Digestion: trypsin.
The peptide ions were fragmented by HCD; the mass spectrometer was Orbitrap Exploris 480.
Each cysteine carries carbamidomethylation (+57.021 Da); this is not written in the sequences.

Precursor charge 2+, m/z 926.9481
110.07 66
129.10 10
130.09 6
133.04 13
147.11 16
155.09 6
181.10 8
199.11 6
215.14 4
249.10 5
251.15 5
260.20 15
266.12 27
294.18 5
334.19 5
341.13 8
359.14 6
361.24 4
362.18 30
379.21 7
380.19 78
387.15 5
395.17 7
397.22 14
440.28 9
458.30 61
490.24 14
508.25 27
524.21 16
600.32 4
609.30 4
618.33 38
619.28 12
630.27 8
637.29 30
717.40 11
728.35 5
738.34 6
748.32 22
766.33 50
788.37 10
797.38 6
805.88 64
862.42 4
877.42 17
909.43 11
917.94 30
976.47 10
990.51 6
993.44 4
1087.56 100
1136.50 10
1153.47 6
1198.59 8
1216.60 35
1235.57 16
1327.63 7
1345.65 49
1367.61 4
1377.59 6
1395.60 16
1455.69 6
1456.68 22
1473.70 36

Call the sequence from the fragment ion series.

A neutral mass of 1851.882 Da follows from the precursor at m/z 926.9481 with charge 2+.

y ladder, starting at 19.018 for water plus a proton, read from the C-terminus:
y1 147.11: +128.09 = K
y2 260.20: +113.09 = L/I
y3 361.24: +101.04 = T
y4 458.30: +97.06 = P
y5 618.33: +160.03 = C(+57.02)
y6 717.40: +99.07 = V
y7 877.42: +160.02 = C(+57.02)
y8 990.51: +113.09 = L/I
y9 1087.56: +97.05 = P
y10 1216.60: +129.04 = E
y11 1345.65: +129.05 = E
y12 1473.70: +128.05 = Q
Intact peptide (MH+) less the final y ion: 379.19 = a gap, left open

b ions read from the N-terminal end; the starting point is a proton (1.007):
b ion 380.19: +379.18 = a gap, left open
b ion 508.25: +128.06 = Q
b ion 637.29: +129.04 = E
b ion 766.33: +129.04 = E
b ion 976.47: +210.14 = a mass that would fit L/I + P
b ion 1136.50: +160.03 = C(+57.02)
b ion 1235.57: +99.07 = V
b ion 1395.60: +160.03 = C(+57.02)

Result: [379.18 Da]QEEPLCVCPTLK, incomplete where a mass is shown. L = Leu or Ile.

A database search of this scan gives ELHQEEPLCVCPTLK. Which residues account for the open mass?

379.18 = ELH (calculated 379.186)
Peptide mass: 1851.886 Da (calculated).

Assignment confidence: 99%
Assignments:
mz,ion
147.11,y1
260.20,y2
361.24,y3
458.30,y4
618.33,y5
717.40,y6
877.42,y7
990.51,y8
1087.56,y9
1216.60,y10
1345.65,y11
1473.70,y12
805.88,y13++
862.42,y14++
380.19,b3
508.25,b4
637.29,b5
766.33,b6
976.47,b8
1136.50,b9
1235.57,b10
1395.60,b11
129.10,y1-H2O
130.09,y1-NH3
440.28,y4-H2O
600.32,y5-H2O
1198.59,y10-H2O
1327.63,y11-H2O
1455.69,y12-H2O
1456.68,y12-NH3
728.35,y12-H2O++
797.38,y13-NH3++
362.18,b3-H2O
490.24,b4-H2O
619.28,b5-H2O
748.32,b6-H2O
1377.59,b11-H2O
215.14,a2
609.30,a5
738.34,a6
1367.61,a11
917.94,p-H2O++
181.10,int. PT-H2O
199.11,int. PT
251.15,int. LH
266.12,int. HQ
341.13,int. CPT-H2O
359.14,int. CPT
379.21,int. LHQ
387.15,int. QEE
395.17,int. HQE
524.21,int. HQEE
630.27,int. PLCVC
110.07,H immonium
133.04,C(cam) immonium